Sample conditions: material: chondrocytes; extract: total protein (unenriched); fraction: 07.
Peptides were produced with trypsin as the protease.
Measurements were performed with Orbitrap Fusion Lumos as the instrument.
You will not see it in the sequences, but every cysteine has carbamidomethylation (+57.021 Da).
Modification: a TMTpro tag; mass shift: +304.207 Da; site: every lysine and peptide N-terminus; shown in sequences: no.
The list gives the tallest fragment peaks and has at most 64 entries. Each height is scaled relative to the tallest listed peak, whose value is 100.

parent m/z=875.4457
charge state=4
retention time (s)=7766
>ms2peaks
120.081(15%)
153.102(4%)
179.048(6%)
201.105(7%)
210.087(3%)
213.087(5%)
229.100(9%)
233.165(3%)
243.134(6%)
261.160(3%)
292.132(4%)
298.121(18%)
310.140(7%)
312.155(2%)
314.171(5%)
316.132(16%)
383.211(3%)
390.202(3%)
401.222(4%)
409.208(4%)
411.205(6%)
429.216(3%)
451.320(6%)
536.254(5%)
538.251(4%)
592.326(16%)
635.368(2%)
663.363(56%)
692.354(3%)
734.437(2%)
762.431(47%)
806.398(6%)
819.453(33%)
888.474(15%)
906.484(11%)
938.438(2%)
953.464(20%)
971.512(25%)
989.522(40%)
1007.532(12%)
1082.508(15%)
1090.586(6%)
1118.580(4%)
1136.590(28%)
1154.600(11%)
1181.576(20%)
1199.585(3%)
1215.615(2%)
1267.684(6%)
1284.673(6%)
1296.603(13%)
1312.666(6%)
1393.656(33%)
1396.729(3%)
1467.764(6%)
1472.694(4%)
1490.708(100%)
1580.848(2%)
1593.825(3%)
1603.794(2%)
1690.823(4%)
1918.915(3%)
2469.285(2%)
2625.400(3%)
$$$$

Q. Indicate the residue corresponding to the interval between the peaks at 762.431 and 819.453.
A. Between the peaks lies a gap of 57.022, matching glycine (G), for which the residue mass is 57.021.

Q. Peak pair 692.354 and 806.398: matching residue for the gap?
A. Taking the difference yields 114.044, in agreement with asparagine (N), residue mass 114.043.

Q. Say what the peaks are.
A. 179.048: y1 +C; 292.132: y2 +L; 536.254: y4 +PF; 692.354: y5 +R; 806.398: y6 +N; 953.464: y7 +F; 1082.508: y8 +E; 1181.576: y9 +V; 1296.603: y10 +D; 1393.656: y11 +P; 1490.708: y12 +P; 1603.794: y13 +L; 1690.823: y14 +S; 1918.915: y16 +PM; 592.326: b3 +GTE; 663.363: b4 +A; 762.431: b5 +V; 819.453: b6 +G; 906.484: b7 +S; 1007.532: b8 +T; 1154.600: b9 +F; 1267.684: b10 +L; 1396.729: b11 +E; 1467.764: b12 +A; 1580.848: b13 +I; 1472.694: y12-H2O; 888.474: b7-H2O; 989.522: b8-H2O; 1136.590: b9-H2O; 635.368: a4; 734.437: a5; 201.105: int. PM-CO; 213.087: int. PD; 229.100: int. PM; 233.165: int. FL-CO; 243.134: int. LE; 261.160: int. FL; 298.121: int. PMS-H2O; 310.140: int. PPD; 312.155: int. PDV; 314.171: int. LEA; 316.132: int. PMS; 390.202: int. FLE; 409.208: int. PPDV; 429.216: int. IPMS; 538.251: int. PPDVE; 120.081: F immonium

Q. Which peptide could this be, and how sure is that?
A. GTEAVGSTFLEAIPMSLPPDVEFNRPFLC (confidence 0.99)

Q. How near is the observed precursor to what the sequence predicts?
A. Against the calculated m/z of 875.4457, the error is 0.0 ppm.

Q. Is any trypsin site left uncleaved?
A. It has none.